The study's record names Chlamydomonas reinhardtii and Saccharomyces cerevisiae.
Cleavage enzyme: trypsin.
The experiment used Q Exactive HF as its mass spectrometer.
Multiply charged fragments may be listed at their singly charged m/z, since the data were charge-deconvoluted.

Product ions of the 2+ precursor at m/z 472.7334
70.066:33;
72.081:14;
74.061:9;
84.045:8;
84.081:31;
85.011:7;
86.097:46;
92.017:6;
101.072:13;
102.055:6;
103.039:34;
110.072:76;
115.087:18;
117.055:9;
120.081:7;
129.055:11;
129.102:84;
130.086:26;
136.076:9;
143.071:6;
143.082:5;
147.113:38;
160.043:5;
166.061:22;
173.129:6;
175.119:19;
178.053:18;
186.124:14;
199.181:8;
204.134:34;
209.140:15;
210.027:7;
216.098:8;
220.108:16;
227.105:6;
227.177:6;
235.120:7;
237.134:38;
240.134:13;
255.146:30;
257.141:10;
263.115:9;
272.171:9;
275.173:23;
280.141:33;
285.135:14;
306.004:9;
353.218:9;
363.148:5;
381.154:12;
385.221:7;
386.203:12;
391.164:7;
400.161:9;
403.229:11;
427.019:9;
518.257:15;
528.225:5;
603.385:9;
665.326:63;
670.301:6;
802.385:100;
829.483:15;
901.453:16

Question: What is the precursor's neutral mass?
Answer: Subtract 1.00728 from the m/z and multiply the result by 2: 943.452 Da.

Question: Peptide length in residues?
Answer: The peptide has 8 residues.

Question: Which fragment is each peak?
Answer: 802.385 y7 | 129.102 y1-H2O | 110.072 imm(H) | 665.326 y6 | 147.113 y1 | 204.134 y2 | 280.141 b2 | 84.081 imm(K-NH3) | 130.086 y1-NH3 | 275.173 y3 | 115.087 a1 | 518.257 y5 | 72.081 imm(V) | 285.135 internal HF | 186.124 y2-H2O | 101.072 imm(Q) | 386.203 y4-NH3 | 403.229 y4 | 257.141 internal HF-CO | 400.161 internal HFD | 84.045 imm(Q-NH3) | 120.081 imm(F) | 391.164 b7-NH3^2+ | 385.221 y4-H2O | 670.301 b5 | 143.082 b1

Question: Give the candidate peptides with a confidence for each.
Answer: (carb)-VHFDQAGK (90%)

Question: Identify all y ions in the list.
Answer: y1, y2, y3, y4, y5, y6 and y7.

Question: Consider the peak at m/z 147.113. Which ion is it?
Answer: m/z 147.113 is identified as y1, representing the last residue (K), charge 1+.